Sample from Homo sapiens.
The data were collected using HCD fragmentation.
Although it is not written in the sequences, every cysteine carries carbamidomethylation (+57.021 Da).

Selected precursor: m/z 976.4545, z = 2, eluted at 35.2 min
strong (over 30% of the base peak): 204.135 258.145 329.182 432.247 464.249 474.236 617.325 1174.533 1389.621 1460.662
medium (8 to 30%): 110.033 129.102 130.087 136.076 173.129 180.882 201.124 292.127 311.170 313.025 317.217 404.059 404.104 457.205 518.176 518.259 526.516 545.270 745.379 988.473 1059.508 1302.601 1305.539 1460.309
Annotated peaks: 129.102 (y1-H2O) | 130.087 (y1-NH3) | 136.076 (imm Y) | 173.129 (a2) | 201.124 (b2) | 204.135 (y2) | 258.145 (b3) | 292.127 (int. GAY) | 311.170 (b4-H2O) | 317.217 (y3) | 329.182 (b4) | 432.247 (y4) | 474.236 (b5-H2O) | 545.270 (b6-H2O) | 617.325 (y6) | 745.379 (y7) | 988.473 (y9) | 1059.508 (y10) | 1174.533 (y11) | 1302.601 (y12) | 1389.621 (y13) | 1460.662 (y14)
Assignment: SLGAYASQDANEQGQDLGK
Reliability: 99%
Modifications: none
Chemical formula: C80H126N24O33
Calculated mass: 1950.8919 Da
Error: +1.3 ppm
Species: Homo sapiens
Neutral mass: 1950.894 Da
Order taken from the database: S1-L2, N11-E12, G14-Q15, G18-K19